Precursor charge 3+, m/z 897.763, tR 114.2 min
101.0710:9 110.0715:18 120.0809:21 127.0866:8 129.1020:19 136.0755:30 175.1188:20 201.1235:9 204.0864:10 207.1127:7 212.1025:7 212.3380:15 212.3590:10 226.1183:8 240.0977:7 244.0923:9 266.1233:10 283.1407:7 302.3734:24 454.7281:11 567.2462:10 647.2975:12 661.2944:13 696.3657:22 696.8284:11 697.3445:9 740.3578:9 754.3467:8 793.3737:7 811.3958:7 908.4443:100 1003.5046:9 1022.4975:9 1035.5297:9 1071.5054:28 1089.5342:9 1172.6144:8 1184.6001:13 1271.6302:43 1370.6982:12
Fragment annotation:
y1	175.12
y6	696.37
y7	811.40
y8	908.44
y8++	454.73
y9	1071.51
y10	1184.60
y11	1271.63
y12	1370.70
b2	266.12
b5	567.25
b11++	661.29
b13++	754.35
y7-H2O	793.37
int SL	201.12
int PDFSSL	647.30
immonium Q	101.07
immonium H	110.07
immonium F	120.08
immonium Y	136.08
Peptide call: HQVSDNKDSFYVSLYPDFSSLSR, probability 0.90
Mods: none; Molecular formula: C120H175N31O40; Calculated monoisotopic mass: 2690.2613 Da; Intensity explained: 66%; Bonds covered: 10 of 22; Measured neutral mass: 2690.267 Da; Order not fixed by the main ion series: H1-Q2, V3-D5, N6-Y11, F18-S22

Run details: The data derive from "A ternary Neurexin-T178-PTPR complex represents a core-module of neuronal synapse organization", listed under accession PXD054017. The study covers Mus musculus and Rattus norvegicus. Sample conditions: material: brain membrane fraction; treatment: none (input membranes); method: Q Exactive HF-X, HCD top25. The digestion used trypsin. Fragmentation was done with HCD.